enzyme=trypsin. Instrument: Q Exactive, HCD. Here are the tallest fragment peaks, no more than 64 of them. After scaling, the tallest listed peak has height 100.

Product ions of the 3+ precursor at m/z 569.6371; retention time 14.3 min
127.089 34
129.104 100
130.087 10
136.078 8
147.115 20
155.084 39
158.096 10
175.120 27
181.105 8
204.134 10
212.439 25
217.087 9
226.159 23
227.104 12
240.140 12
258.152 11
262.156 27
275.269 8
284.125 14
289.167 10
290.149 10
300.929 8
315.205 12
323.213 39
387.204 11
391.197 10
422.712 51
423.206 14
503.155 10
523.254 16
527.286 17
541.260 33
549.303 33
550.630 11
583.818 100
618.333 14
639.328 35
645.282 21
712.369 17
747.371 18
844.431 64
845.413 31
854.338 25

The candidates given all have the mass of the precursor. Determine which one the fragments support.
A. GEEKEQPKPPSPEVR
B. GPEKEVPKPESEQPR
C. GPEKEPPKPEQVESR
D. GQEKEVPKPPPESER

GPEKEPPKPEQVESR, option C. b and y ions matched: 1 for A, 6 for B, 10 for C and 2 for D.

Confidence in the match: 0.99
Matched peaks: 583.818 is y10^2+ | 844.431 is y7 | 422.712 is y7^2+ | 155.084 is b2 | 639.328 is y11-H2O^2+ | 127.089 is a2 | 541.260 is b5 | 175.120 is y1 | 262.156 is y2 | 226.159 is internal PK | 747.371 is y6 | 712.369 is y12^2+ | 523.254 is b5-H2O | 284.125 is b3 | 618.333 is y5 | 227.104 is internal PE | 550.630 is y14^3+ | 391.197 is y3 | 158.096 is y1-NH3